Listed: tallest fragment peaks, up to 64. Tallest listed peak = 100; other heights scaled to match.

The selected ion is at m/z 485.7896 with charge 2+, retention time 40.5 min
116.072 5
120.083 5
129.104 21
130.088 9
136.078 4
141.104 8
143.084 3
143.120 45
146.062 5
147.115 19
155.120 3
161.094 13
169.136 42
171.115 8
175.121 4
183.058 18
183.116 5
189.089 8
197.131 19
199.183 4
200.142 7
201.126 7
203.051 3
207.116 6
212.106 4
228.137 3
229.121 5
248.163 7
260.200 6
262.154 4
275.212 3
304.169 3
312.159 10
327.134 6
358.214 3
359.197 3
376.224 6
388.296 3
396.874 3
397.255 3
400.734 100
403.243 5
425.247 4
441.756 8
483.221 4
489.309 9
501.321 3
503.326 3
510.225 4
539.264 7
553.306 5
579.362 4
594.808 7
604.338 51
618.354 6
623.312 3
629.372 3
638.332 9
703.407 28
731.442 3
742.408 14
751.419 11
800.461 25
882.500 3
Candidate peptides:
* GIPVDIQTK (very strong, 99%)
Modifications: none; Elemental formula: C43H75N11O14; Calculated monoisotopic mass: 969.5495 Da; Share of listed intensity explained: 64%; Cleavages seen: 7 of 8; Observed mass: 969.565 Da
Matched peaks:
116.072 5 unknown
120.083 5 unknown
129.104 21 y1-H2O
130.088 9 y1-NH3
136.078 4 unknown
141.104 8 unknown
143.084 3 unknown
143.120 45 a2
146.062 5 unknown
147.115 19 y1
155.120 3 unknown
161.094 13 unknown
169.136 42 internal-PV-CO
171.115 8 b2
175.121 4 unknown
183.058 18 unknown
183.116 5 unknown
189.089 8 unknown
197.131 19 internal-PV
199.183 4 unknown
200.142 7 unknown
201.126 7 internal-DI-CO
203.051 3 unknown
207.116 6 unknown
212.106 4 unknown
228.137 3 unknown
229.121 5 internal-DI
248.163 7 y2
260.200 6 unknown
262.154 4 unknown
275.212 3 unknown
304.169 3 unknown
312.159 10 internal-PVD
327.134 6 unknown
358.214 3 y3-H2O
359.197 3 y3-NH3
376.224 6 y3
388.296 3 unknown
396.874 3 unknown
397.255 3 unknown
400.734 100 y7 2+
403.243 5 unknown
425.247 4 internal-IPVD
441.756 8 unknown
483.221 4 unknown
489.309 9 y4
501.321 3 unknown
503.326 3 unknown
510.225 4 unknown
539.264 7 unknown
553.306 5 internal-PVDIQ
579.362 4 unknown
594.808 7 unknown
604.338 51 y5
618.354 6 unknown
623.312 3 unknown
629.372 3 unknown
638.332 9 unknown
703.407 28 y6
731.442 3 unknown
742.408 14 unknown
751.419 11 unknown
800.461 25 y7
882.500 3 unknown

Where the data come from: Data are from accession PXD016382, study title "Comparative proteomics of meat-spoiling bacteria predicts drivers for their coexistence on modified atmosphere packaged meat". The sample: material: bacterial cells; medium: meat simulation medium; time: exponential growth phase. Proteins were subjected to digestion with trypsin. These are HCD spectra acquired on Q Exactive HF-X.